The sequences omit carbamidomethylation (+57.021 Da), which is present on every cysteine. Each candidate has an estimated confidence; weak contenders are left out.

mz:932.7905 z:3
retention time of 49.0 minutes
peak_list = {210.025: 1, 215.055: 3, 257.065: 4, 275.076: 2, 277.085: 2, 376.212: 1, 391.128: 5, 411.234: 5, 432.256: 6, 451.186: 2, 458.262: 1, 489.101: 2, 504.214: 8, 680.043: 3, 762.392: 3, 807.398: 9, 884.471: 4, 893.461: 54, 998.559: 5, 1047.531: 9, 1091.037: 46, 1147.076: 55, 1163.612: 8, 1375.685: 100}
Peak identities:
277.085 b2
391.128 b3
411.234 internal-PGGAK
432.256 y4
504.214 b4
807.398 y7
893.461 y18++
1147.076 y23++
1163.612 y11
1375.685 y13
Top candidate: M(ox)ENLLSGSYPGGAKPDGVLSPYDGLSR (highly likely, 90%)
Mods: oxidation on M1 | Formula: C121H190N32O42S | Precursor mass error: +2.2 ppm | Bond coverage: 8 of 26 | Organism: Clavibacter nebraskensis | Neutral mass: 2795.350 Da

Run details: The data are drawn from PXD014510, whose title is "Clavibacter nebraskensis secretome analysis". Source species: Clavibacter nebraskensis NCPPB 2581. The sample: material: bacterial secretome; strain: DOAB232 (weakly aggressive); medium: tomato xylem sap (non-host). Protein cleavage by trypsin. Spectrometer: Q Exactive.